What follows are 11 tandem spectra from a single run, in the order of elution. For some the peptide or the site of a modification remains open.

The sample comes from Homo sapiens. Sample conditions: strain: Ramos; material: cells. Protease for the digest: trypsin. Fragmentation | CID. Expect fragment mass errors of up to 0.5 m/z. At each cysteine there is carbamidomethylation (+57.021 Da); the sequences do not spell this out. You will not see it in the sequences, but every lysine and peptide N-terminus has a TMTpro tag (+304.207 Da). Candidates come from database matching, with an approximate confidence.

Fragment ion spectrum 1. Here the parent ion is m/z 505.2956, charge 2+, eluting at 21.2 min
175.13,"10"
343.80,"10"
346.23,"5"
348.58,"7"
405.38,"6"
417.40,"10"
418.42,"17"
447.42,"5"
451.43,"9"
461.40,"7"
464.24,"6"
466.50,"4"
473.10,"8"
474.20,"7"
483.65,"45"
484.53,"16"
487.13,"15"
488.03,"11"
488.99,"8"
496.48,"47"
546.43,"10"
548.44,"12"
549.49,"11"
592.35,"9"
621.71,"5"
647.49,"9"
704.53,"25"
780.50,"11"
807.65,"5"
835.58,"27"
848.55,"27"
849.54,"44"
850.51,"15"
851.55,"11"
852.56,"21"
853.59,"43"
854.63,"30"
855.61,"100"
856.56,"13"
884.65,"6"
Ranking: no peptide assigned

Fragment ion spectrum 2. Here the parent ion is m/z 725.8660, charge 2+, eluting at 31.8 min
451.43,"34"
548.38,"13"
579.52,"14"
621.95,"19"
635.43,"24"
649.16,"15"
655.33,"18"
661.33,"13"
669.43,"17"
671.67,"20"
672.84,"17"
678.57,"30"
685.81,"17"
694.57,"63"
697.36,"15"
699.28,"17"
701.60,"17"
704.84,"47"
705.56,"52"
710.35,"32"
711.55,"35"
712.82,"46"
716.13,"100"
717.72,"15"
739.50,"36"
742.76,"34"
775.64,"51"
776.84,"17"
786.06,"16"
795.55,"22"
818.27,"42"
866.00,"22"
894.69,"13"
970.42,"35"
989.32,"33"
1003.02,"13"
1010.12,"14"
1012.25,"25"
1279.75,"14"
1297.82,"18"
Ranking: no confident match

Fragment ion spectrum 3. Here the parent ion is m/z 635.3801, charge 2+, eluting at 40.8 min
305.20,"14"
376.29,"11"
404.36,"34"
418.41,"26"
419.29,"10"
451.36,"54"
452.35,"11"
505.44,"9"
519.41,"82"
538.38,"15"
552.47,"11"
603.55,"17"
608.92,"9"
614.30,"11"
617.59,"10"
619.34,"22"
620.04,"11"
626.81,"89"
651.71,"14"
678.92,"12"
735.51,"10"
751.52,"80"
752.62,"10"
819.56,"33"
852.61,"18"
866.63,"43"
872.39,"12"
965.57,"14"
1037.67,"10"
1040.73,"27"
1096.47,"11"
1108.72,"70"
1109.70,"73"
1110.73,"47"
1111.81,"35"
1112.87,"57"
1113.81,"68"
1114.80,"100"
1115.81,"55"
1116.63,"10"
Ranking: no reliable match

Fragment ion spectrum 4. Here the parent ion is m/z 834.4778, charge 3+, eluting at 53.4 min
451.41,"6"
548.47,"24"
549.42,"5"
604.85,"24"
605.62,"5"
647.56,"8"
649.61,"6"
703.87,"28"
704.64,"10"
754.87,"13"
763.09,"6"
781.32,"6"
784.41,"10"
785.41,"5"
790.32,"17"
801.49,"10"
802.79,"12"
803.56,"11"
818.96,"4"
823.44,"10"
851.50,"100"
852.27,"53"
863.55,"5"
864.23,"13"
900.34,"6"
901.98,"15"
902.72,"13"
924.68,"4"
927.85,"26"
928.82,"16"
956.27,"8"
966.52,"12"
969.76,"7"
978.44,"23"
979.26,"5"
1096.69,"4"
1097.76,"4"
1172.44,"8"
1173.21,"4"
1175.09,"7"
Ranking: unassigned

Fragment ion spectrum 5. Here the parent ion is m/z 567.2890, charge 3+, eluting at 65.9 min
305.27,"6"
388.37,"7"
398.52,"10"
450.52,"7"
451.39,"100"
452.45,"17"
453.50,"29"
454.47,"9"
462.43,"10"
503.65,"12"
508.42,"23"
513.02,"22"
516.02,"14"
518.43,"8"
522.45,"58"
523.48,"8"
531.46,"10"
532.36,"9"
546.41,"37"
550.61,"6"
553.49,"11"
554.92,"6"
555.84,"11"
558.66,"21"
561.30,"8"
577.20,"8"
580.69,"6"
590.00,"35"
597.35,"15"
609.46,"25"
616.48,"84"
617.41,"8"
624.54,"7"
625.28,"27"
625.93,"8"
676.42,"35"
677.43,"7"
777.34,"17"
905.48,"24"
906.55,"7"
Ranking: unassigned

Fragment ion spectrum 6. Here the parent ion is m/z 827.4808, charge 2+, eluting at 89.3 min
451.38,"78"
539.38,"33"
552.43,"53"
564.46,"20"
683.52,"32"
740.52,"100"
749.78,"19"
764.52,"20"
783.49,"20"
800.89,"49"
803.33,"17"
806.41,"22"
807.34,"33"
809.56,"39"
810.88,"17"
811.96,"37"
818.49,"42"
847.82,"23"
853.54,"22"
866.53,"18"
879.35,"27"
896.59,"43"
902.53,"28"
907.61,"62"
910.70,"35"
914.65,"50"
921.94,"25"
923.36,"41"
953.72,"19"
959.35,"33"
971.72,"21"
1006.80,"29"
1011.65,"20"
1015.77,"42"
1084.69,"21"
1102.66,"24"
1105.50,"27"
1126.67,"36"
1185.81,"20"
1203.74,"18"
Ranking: no peptide assigned

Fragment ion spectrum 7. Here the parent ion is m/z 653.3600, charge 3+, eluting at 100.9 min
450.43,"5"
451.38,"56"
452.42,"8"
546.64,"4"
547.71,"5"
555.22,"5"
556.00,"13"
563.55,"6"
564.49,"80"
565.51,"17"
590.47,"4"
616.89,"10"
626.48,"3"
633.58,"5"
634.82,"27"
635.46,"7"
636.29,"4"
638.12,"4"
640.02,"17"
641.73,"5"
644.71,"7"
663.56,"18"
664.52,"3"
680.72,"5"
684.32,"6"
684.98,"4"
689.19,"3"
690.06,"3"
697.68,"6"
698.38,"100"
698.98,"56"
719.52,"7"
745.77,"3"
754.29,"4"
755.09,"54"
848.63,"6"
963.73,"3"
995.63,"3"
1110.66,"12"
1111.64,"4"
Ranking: unassigned

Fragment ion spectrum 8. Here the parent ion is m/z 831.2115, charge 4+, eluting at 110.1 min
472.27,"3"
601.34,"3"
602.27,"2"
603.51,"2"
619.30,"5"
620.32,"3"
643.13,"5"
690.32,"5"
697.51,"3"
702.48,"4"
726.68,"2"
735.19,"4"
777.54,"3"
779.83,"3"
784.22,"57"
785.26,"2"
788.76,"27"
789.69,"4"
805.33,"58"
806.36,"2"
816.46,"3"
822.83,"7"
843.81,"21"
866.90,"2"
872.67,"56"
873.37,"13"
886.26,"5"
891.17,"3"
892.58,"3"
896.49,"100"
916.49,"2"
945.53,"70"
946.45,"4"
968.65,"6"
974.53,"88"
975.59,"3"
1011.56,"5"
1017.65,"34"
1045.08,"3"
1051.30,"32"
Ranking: none found

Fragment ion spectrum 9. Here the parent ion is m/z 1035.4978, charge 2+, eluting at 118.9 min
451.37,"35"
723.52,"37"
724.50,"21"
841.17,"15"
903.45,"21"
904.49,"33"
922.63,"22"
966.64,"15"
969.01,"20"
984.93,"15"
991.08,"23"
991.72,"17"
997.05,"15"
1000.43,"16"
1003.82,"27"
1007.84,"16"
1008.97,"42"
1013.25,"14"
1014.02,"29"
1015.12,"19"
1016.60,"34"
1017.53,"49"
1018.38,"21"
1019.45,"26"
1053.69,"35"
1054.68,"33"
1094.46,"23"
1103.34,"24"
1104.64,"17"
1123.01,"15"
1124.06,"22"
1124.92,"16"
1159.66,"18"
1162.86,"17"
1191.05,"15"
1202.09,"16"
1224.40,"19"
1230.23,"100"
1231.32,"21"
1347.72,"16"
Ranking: none found

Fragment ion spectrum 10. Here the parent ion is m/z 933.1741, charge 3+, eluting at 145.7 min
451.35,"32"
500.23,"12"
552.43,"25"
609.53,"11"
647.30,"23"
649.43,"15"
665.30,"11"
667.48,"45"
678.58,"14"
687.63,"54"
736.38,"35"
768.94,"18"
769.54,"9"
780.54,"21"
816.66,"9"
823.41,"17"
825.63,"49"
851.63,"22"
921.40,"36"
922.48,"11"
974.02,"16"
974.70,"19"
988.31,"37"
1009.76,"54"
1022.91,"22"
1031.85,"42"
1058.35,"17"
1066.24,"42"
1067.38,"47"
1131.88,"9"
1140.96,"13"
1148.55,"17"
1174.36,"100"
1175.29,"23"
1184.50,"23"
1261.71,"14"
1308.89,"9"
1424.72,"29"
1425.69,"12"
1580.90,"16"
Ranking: none found

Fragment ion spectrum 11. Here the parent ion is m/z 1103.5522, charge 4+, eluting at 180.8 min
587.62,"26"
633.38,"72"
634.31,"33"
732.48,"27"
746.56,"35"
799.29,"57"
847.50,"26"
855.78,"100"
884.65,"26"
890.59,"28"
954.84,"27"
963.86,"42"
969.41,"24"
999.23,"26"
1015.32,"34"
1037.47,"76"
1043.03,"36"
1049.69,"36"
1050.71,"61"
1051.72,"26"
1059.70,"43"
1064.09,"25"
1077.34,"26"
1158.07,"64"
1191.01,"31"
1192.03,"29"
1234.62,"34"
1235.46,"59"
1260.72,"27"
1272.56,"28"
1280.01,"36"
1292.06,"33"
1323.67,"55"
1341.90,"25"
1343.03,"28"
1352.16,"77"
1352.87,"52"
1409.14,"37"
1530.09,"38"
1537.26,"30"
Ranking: not identified